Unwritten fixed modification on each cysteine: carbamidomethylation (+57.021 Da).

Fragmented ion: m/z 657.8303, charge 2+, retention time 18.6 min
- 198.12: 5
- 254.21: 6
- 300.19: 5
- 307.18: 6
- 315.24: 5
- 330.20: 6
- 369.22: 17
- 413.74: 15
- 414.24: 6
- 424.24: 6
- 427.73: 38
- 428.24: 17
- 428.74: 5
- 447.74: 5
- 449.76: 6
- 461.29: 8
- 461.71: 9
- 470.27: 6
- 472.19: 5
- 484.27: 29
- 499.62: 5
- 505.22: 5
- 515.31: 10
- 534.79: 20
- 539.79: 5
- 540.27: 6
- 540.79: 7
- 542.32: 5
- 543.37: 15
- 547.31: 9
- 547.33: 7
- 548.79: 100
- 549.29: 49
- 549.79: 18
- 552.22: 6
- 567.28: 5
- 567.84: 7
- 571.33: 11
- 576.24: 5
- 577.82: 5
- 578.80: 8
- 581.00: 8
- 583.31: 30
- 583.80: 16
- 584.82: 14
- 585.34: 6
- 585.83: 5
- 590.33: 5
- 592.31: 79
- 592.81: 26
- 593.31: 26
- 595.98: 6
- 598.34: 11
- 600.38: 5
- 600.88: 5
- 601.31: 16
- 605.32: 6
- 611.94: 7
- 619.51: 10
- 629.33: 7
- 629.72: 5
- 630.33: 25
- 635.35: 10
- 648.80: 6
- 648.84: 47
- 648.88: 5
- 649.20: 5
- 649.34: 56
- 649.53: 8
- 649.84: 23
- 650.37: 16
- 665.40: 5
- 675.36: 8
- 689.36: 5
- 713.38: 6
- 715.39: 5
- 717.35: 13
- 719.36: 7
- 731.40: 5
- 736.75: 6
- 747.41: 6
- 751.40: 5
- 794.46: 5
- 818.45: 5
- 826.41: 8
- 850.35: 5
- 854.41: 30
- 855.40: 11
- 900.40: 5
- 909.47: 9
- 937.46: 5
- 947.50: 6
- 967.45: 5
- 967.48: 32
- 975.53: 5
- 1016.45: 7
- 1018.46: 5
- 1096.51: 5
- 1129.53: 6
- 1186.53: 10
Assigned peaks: y3-H2O (330.20); b4-NH3 (369.22); b8^2 (427.73); y4 (461.29); b9^2 (484.27); b5 (515.31); b10^2 (548.79); b11^2 (592.31); y5 (598.34); b6 (630.33); p-H2O^2 (648.84); b7 (717.35); a8 (826.41); b8 (854.41); b8 13C (855.40); b9 (967.48); y9 (1016.45); b10 (1096.51); y10 (1129.53); y11 (1186.53)
Likeliest peptide: KGISEDSHLESL
Assignment confidence: 0.99
Modified residues: none; Molecular formula: C55H91N15O22; Monoisotopic mass: 1313.6463 Da; Precursor error: -0.2 ppm; Intensity explained: 40%; Cleavages seen: 10 of 11; Protein: Microtubule-associated protein 4 (MAP4, P27816); Residues: 599-610; Species: Homo sapiens; Termini: one end was not made by the enzyme

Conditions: Sample origin: Homo sapiens. Sample conditions: material: neural retina; clinical group: healthy (no visual impairment). Enzyme used for proteolysis: chymotrypsin. Data acquired on timsTOF Pro 2. Fragments were measured at unit resolution, so match them within 0.5 m/z.